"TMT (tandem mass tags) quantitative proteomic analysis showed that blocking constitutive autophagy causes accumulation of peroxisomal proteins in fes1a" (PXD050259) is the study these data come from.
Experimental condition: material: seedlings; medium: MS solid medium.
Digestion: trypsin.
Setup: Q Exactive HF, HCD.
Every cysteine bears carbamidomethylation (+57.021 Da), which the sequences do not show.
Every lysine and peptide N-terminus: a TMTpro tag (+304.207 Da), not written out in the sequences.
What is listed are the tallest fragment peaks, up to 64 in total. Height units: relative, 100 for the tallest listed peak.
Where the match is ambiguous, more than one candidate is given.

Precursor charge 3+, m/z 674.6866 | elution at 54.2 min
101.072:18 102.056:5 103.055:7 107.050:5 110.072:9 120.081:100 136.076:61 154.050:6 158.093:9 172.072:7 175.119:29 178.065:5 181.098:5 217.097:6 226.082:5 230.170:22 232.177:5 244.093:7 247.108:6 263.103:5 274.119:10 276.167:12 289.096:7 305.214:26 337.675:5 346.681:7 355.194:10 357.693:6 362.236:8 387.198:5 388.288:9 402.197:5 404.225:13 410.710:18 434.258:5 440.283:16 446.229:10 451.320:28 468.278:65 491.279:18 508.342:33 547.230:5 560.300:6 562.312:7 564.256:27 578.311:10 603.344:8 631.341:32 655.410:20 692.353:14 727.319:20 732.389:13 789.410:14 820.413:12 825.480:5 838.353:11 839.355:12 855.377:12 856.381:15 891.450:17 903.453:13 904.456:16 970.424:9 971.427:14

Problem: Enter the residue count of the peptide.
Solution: Its length is 13 residues.

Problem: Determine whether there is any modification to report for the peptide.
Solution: Yes. The peptide carries the following: oxidation on M10.

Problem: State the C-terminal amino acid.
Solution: Lysine, symbol K.

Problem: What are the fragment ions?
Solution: y1 +K at 451.320, y2 +G at 508.342, y3 +F at 655.410, b1 +G at 362.236, b2 +E at 491.279, b3 +S at 578.311, b4 +N at 692.353, b5 +Q at 820.413, b6 +A at 891.450, y5-CH4SO at 825.480, b3-H2O at 560.300, Q immonium at 101.072, E immonium at 102.056, F immonium at 120.081, tag ion at 305.214

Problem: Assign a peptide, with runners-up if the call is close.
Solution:
#1 GESNQALESM[Oxidation]FGK: 0.99
Further peaks fit a co-eluting peptide: YYTGNFDQYCQTR (3+), giving y1 at 175.119, y2 at 276.167, y3 at 404.225, y4 at 564.256, b2 at 631.341, y5 at 727.319, b3 at 732.389, b4 at 789.410, y6 at 855.377, b5 at 903.453